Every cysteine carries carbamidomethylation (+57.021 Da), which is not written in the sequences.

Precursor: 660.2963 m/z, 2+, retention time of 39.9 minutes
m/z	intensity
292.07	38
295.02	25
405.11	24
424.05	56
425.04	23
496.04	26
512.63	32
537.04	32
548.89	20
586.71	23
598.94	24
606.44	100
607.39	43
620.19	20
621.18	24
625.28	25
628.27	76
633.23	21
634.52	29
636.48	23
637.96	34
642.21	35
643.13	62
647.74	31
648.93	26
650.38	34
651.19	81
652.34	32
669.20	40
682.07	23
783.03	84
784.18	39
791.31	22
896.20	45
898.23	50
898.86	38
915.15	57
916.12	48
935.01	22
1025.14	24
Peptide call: M[Oxidation]FEITYENEK (near certain, 98%)
Modifications: oxidation on M1 | Formula: C58H86N12O21S | Monoisotopic mass: 1318.5751 Da | Precursor mass error: +2.2 ppm | Intensity explained: 32% | Bonds covered: 5 of 9 | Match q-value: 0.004 | Observed mass: 1318.578 Da | Order taken from the database: Y6-K10
Labelled peaks:
292.07	38	unknown
295.02	25	b_2
405.11	24	unknown
424.05	56	b_3
425.04	23	unknown
496.04	26	unknown
512.63	32	unknown
537.04	32	b_4
548.89	20	unknown
586.71	23	y_9^2
598.94	24	unknown
606.44	100	unknown
607.39	43	unknown
620.19	20	b_5-H2O
621.18	24	unknown
625.28	25	unknown
628.27	76	unknown
633.23	21	unknown
634.52	29	unknown
636.48	23	unknown
637.96	34	b_5
642.21	35	unknown
643.13	62	unknown
647.74	31	unknown
648.93	26	unknown
650.38	34	unknown
651.19	81	precursor-H2O^2
652.34	32	unknown
669.20	40	unknown
682.07	23	y_5
783.03	84	y_6
784.18	39	y_6 iso1
791.31	22	unknown
896.20	45	y_7
898.23	50	unknown
898.86	38	unknown
915.15	57	unknown
916.12	48	unknown
935.01	22	unknown
1025.14	24	y_8

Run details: The digestion used trypsin. The fragmentation method was CID. Fragment tolerance: 0.5 m/z.